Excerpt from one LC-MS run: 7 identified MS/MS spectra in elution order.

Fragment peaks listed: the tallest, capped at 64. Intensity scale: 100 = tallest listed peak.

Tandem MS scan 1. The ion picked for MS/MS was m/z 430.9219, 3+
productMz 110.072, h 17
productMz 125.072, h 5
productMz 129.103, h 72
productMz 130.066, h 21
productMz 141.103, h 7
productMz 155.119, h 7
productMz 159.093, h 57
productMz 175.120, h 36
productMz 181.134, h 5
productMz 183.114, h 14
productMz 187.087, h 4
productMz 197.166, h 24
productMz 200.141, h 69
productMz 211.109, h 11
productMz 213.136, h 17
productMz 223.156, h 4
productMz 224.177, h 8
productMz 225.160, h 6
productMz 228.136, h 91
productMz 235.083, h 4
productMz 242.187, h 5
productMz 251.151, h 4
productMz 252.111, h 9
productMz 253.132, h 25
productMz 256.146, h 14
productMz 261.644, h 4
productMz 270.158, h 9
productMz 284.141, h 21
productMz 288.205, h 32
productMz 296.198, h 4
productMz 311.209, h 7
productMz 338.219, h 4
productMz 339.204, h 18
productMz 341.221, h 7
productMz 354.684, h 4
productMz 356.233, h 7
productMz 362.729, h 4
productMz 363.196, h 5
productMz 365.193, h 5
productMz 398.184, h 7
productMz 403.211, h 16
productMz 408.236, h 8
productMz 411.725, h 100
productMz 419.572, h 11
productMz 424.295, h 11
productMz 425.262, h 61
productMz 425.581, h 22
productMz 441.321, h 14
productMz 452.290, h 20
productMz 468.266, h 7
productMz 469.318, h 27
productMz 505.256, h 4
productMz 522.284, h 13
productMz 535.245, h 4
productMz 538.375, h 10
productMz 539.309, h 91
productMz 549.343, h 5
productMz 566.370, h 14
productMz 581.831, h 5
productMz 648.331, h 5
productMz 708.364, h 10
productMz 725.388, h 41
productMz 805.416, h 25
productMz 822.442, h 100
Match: KLNIPWNHIR - 99%
Explained intensity: 80%; Residues the ladder does not order: none
Annotation:
  110.072 immonium H
  159.093 immonium W
  175.120 y1+
  200.141 internal LN-CO
  213.136 y3++
  223.156 internal HI-CO
  224.177 b2-H2O+
  225.160 b2-NH3+
  228.136 internal LN
  242.187 b2+
  251.151 internal HI
  252.111 internal NH
  256.146 internal PW-CO
  261.644 y4-NH3++
  270.158 y4++
  284.141 internal PW
  288.205 y2+
  338.219 b3-H2O+
  339.204 b3-NH3+
  341.221 internal LNI
  354.684 y5-NH3++
  356.233 b3+
  363.196 y5++
  365.193 internal NHI
  398.184 internal PWN
  403.211 y6-NH3++
  408.236 y3-NH3+
  411.725 y6++
  425.262 y3+
  441.321 a4+
  452.290 b4-NH3+
  468.266 y7++
  469.318 b4+
  522.284 y4-NH3+
  535.245 internal PWNH
  538.375 a5+
  539.309 y4+
  549.343 b5-NH3+
  566.370 b5+
  581.831 y9++
  648.331 internal PWNHI
  708.364 y5-NH3+
  725.388 y5+
  805.416 y6-NH3+
  822.442 y6+

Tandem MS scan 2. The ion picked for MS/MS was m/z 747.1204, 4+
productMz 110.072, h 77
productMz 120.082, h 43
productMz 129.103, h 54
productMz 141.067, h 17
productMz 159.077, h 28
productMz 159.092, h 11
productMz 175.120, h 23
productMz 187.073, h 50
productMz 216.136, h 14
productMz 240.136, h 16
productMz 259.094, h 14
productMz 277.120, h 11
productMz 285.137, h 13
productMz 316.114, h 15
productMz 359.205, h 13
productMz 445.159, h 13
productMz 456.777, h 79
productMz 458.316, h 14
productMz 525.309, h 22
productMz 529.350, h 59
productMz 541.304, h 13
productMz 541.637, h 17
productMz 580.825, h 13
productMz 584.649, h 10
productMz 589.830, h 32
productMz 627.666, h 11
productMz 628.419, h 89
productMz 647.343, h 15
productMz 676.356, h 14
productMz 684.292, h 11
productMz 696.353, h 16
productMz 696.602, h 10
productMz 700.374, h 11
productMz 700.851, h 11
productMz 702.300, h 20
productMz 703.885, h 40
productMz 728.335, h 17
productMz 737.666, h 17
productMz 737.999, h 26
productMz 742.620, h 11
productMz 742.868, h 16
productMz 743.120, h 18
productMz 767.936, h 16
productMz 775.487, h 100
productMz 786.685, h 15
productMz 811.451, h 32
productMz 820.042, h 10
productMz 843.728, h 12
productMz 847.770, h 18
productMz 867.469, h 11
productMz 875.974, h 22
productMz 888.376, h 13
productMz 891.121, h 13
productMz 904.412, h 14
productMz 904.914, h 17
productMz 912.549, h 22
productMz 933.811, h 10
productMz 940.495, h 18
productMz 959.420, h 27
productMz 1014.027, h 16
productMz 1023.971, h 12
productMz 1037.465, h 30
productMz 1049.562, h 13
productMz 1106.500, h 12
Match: GEEEKEWAFEESKIDEHHFVAVALR - 99%
Explained intensity: 83%; Residues the ladder does not order: G1-E2, K5-E6, V22-L24
Annotation:
  110.072 immonium H
  120.082 immonium F
  159.077 a2+
  159.092 immonium W
  175.120 y1+
  187.073 b2+
  216.136 internal SK
  259.094 internal EE
  277.120 internal FE
  285.137 internal HF
  316.114 b3+
  445.159 b4+
  456.777 y8++
  458.316 y4+
  525.309 y9++
  529.350 y5+
  541.304 y14+++
  541.637 y14+++ iso1
  580.825 y10-H2O++
  589.830 y10++
  628.419 y6+
  647.343 y11++
  676.356 y17+++
  684.292 b6-H2O+
  702.300 b6+
  703.885 y12++
  737.666 b18+++
  737.999 b18+++ iso1
  742.620 p-H2O++++
  742.868 p-NH3++++
  743.120 p-NH3++++ iso1
  767.936 y13++
  775.487 y7+
  786.685 b19+++
  811.451 y14++
  847.770 y21+++
  867.469 y15-NH3++
  875.974 y15++
  888.376 b7+
  904.412 b15++
  904.914 b15++ iso1
  912.549 y8+
  933.811 y23+++
  940.495 y16++
  959.420 b8+
  1014.027 y17++
  1037.465 b17++
  1106.500 b9+

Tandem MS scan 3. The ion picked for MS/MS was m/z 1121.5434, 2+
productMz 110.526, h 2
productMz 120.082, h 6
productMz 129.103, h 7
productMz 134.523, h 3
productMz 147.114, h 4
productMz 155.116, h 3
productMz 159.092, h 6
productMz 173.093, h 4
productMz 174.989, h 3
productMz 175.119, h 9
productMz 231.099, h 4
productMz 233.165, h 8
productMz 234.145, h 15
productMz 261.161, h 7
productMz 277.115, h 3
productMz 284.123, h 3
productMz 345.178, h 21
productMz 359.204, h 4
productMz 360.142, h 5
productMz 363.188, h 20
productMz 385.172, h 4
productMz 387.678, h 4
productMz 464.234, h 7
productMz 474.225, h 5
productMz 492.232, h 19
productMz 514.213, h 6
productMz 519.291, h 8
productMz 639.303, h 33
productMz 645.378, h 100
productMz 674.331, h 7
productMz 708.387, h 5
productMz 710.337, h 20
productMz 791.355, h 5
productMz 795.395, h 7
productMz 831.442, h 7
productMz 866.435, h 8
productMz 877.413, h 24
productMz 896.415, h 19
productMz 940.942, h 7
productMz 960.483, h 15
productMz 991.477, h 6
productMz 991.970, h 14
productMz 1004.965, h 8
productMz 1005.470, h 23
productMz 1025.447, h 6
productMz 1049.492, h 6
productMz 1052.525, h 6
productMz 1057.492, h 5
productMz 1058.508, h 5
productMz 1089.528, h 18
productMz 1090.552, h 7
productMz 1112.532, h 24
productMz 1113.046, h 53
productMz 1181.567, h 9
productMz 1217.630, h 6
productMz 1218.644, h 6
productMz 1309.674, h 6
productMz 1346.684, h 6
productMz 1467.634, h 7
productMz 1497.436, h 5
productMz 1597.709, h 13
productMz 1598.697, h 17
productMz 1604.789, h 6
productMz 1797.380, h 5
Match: RLFLDGEEEKEWAFEESK - 99%
Explained intensity: 55%; Residues the ladder does not order: R1-D5, G6-E7
Annotation:
  120.082 immonium F
  129.103 y1-H2O+
  147.114 y1+
  159.092 immonium W
  233.165 internal LF-CO
  234.145 y2+
  261.161 internal LF
  345.178 y3-H2O+
  363.188 y3+
  474.225 y4-H2O+
  492.232 y4+
  639.303 y5+
  645.378 b5+
  710.337 y6+
  831.442 b7+
  896.415 y7+
  960.483 b8+
  1004.965 b16++
  1025.447 y8+
  1089.528 b9+
  1112.532 p-H2O++
  1217.630 b10+
  1346.684 b11+
  1597.709 y13+

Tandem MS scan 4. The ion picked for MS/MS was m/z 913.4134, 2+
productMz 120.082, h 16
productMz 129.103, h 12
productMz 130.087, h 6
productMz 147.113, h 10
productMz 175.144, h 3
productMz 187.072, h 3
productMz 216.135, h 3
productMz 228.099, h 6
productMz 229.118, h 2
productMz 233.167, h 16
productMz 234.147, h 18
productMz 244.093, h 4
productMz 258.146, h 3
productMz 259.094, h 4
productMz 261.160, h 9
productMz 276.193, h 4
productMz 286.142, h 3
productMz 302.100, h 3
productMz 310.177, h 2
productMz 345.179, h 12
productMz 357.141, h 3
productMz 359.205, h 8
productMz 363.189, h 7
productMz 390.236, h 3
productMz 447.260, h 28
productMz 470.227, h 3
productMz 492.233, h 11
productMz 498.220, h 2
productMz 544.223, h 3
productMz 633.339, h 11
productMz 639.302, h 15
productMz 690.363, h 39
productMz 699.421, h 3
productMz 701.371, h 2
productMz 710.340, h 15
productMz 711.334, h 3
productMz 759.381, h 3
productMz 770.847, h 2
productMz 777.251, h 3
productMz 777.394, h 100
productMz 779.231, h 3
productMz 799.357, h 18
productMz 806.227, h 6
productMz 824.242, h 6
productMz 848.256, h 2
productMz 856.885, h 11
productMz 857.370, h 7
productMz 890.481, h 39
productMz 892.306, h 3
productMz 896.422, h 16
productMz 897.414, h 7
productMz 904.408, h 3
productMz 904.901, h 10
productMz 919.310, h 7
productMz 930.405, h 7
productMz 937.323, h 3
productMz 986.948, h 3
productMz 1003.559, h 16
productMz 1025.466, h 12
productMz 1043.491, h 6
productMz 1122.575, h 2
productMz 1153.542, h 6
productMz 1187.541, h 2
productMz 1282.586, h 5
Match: LDGEEEKEWAFEESK - 99%
Explained intensity: 38%; Residues the ladder does not order: none
Annotation:
  120.082 immonium F
  129.103 y1-H2O+
  130.087 y1-NH3+
  147.113 y1+
  216.135 y2-H2O+
  229.118 b2+
  234.147 y2+
  258.146 a3+
  286.142 b3+
  302.100 internal DGE
  345.179 y3-H2O+
  363.189 y3+
  492.233 y4+
  544.223 b5+
  639.302 y5+
  710.340 y6+
  770.847 y12++
  799.357 y13++
  856.885 y14++
  896.422 y7+
  904.408 p-H2O++
  904.901 p-NH3++
  930.405 b8+
  1025.466 y8+
  1153.542 y9+
  1187.541 b10+
  1282.586 y10+

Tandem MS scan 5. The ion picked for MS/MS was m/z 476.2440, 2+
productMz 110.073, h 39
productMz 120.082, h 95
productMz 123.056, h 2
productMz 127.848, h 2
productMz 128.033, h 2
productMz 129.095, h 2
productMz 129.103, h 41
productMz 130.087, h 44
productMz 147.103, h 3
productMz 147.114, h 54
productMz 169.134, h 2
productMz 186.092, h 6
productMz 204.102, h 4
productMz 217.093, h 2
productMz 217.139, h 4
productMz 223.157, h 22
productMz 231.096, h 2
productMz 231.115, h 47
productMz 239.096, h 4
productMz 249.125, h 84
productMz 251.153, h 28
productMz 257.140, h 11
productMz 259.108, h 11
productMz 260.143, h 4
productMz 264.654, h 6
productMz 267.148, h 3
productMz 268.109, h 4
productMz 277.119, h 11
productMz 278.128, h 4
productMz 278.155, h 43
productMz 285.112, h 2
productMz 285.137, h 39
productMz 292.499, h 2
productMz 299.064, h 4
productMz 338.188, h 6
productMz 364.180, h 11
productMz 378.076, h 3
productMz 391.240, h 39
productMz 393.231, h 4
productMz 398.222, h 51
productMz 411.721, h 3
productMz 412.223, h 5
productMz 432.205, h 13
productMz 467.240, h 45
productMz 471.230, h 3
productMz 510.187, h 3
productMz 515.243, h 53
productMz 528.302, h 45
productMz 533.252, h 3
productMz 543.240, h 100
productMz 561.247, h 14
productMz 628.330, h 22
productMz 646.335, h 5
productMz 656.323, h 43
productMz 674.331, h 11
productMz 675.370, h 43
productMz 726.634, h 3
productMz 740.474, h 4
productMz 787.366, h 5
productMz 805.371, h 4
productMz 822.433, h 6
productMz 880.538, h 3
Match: EFFHIMK - 99%
Explained intensity: 82%; Residues the ladder does not order: none
Annotation:
  110.073 immonium H
  120.082 immonium F
  129.103 y1-H2O+
  130.087 y1-NH3+
  147.114 y1+
  223.157 internal HI-CO
  249.125 a2+
  251.153 internal HI
  257.140 internal FH-CO
  259.108 b2-H2O+
  260.143 y2-H2O+
  264.654 y4++
  277.119 b2+
  278.155 y2+
  285.137 internal FH
  338.188 y5++
  391.240 y3+
  398.222 internal FHI
  411.721 y6++
  432.205 internal FFH
  467.240 p-H2O++
  528.302 y4+
  533.252 a4+
  543.240 b4-H2O+
  561.247 b4+
  646.335 a5+
  656.323 b5-H2O+
  674.331 b5+
  675.370 y5+
  787.366 b6-H2O+
  805.371 b6+
  822.433 y6+

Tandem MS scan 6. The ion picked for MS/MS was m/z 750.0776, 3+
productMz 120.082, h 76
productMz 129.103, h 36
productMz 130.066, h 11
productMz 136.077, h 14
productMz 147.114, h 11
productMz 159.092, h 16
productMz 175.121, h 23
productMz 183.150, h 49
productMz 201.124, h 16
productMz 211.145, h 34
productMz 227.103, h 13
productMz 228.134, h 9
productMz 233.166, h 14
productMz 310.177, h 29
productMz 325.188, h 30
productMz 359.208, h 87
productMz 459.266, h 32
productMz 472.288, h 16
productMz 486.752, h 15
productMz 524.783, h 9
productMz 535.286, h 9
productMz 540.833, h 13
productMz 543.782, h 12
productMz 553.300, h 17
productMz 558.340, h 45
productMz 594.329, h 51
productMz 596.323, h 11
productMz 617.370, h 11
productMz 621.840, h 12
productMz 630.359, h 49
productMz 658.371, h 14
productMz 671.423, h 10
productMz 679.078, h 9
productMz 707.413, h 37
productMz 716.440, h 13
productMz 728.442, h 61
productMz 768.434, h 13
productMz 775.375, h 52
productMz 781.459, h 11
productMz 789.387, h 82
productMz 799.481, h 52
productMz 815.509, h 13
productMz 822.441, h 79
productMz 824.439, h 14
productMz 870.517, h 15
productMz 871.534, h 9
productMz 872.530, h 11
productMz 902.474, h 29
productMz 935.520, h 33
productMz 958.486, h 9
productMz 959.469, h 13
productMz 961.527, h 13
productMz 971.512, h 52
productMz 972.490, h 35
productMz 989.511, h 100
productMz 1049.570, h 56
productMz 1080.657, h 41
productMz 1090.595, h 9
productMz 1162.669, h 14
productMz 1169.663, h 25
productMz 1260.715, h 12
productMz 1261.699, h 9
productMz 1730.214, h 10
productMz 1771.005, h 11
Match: QRLEFDLSPLNLDIGQVYK - 99%
Explained intensity: 58%; Residues the ladder does not order: Q1-D6, G15-V17
Annotation:
  120.082 immonium F
  129.103 y1-H2O+
  136.077 immonium Y
  147.114 y1+
  183.150 internal PL-CO
  201.124 internal LS
  211.145 internal PL
  228.134 internal LN
  310.177 y2+
  325.188 internal PLN
  459.266 y8-H2O++
  486.752 b8-NH3++
  543.782 b9++
  553.300 internal PLNLD
  594.329 y5+
  621.840 y11-NH3++
  630.359 y11++
  707.413 y6+
  789.387 b6+
  822.441 y7+
  902.474 b7+
  935.520 y8+
  971.512 b8-H2O+
  972.490 b8-NH3+
  989.511 b8+
  1049.570 y9+
  1162.669 y10+

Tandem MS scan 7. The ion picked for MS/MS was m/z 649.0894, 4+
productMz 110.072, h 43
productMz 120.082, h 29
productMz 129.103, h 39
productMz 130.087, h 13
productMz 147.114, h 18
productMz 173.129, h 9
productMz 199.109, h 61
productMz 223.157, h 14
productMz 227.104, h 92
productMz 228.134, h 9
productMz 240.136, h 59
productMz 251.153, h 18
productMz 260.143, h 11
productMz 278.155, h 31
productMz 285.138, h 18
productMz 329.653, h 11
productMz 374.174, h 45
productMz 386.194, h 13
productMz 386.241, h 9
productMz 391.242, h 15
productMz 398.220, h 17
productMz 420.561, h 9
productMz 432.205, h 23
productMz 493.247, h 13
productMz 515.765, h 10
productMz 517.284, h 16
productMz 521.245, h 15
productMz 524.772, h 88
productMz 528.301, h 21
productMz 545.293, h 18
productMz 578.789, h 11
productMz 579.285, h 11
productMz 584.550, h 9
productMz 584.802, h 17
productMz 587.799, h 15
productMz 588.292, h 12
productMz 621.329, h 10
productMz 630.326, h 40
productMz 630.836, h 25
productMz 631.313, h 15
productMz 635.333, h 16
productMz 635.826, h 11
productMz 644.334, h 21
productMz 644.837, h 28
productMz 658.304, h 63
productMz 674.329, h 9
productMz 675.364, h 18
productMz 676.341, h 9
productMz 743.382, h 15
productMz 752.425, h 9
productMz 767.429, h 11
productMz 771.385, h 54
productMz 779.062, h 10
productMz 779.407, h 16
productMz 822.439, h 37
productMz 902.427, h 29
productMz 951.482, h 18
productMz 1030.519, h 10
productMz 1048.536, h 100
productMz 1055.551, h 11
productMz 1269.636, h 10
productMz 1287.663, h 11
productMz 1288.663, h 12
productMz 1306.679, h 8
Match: (+42.01)-IDIMKTSFPGRGSIPEFFHIMK - 90%
Explained intensity: 54%; Residues the ladder does not order: I1-I14
Annotation:
  110.072 immonium H
  120.082 immonium F
  129.103 y1-H2O+
  130.087 y1-NH3+
  147.114 y1+
  260.143 y2-H2O+
  278.155 y2+
  374.174 internal PEF
  391.242 y3+
  398.220 internal FHI
  432.205 internal FFH
  515.765 y8-H2O++
  521.245 internal PEFF
  524.772 y8++
  528.301 y4+
  545.293 internal FFHI
  644.334 y11-H2O++
  644.837 y11-H2O++ iso1
  658.304 internal PEFFH
  675.364 y5+
  771.385 internal PEFFHI
  822.439 y6+
  951.482 y7+
  1030.519 y8-H2O+
  1048.536 y8+
  1287.663 y11-H2O+
  1288.663 y11-H2O+ iso1

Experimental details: The material is from Homo sapiens. Fragmentation: HCD.